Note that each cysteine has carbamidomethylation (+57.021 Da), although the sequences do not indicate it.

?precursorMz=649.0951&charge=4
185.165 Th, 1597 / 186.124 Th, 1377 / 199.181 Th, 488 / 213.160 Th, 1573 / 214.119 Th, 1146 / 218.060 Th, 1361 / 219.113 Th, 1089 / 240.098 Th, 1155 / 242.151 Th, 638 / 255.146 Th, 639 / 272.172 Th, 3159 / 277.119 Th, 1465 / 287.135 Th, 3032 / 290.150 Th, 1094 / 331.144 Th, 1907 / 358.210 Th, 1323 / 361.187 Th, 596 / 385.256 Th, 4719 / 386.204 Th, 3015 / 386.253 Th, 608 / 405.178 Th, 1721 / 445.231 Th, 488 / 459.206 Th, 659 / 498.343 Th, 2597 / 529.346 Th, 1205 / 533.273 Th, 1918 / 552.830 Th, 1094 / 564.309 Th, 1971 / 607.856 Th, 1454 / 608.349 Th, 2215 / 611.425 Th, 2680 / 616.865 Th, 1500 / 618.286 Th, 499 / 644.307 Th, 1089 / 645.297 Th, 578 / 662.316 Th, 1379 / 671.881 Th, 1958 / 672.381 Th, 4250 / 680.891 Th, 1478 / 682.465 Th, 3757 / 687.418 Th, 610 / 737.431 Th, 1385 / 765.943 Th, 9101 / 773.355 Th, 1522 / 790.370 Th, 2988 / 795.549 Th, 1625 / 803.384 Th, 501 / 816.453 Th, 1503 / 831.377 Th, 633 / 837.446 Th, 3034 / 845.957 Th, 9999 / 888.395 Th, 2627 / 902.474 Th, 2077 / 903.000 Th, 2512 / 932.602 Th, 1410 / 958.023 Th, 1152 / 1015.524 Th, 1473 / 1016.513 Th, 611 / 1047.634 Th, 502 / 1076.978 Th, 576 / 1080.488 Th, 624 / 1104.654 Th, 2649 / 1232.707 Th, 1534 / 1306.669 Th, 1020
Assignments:
272.172 y2 +PR
385.256 y3 +L
498.343 y4 +I
611.425 y5 +L
682.465 y6 +A
795.549 y7 +L
932.602 y8 +H
1047.634 y9 +D
1104.654 y10 +G
552.830 y10^2
1232.707 y11 +Q
616.865 y11^2
680.891 y12^2 +Q
737.431 y13^2 +L
765.943 y14^2 +G
845.957 y15^2 +C
564.309 y15^3
287.135 b3 +TAN
386.204 b4 +V
533.273 b5 +F
662.316 b6 +E
790.370 b7 +Q
255.146 y2-NH3
607.856 y11-H2O^2
608.349 y11-NH3^2
671.881 y12-H2O^2
672.381 y12-NH3^2
837.446 y15-NH3^2
958.023 y17-NH3^2
644.307 b6-H2O
773.355 b7-NH3
358.210 a4
186.124 internal-NV-CO
214.119 internal-NV
218.060 internal-CG
242.151 internal-QI
277.119 internal-FE
331.144 internal-ICG
361.187 internal-NVF
405.178 internal-FEQ
459.206 internal-QICG
Possible sequences:
1) TANVFEQICGLQQGDHLALILPR	99%
PTMs: only the fixed ones
Chemical formula: C114H185N33O34S
Mass error: +1.2 ppm
Cleavages seen: 19 of 22
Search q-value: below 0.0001
From protein: Acyl-coenzyme A synthetase ACSM1, mitochondrial (Acsm1, Q91VA0)
Protein positions: 94-116
Protein's organism: Mus musculus
Order taken from the database: T1-N3, P22-R23

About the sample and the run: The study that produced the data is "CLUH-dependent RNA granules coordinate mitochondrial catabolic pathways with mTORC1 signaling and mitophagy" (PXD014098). The biological material was derived from Mus musculus. Sample conditions: material: primary hepatocytes; genotype: liver-specific Cluh knockout. The proteins underwent trypsin digestion. Instrument: Q Exactive; fragmentation: HCD.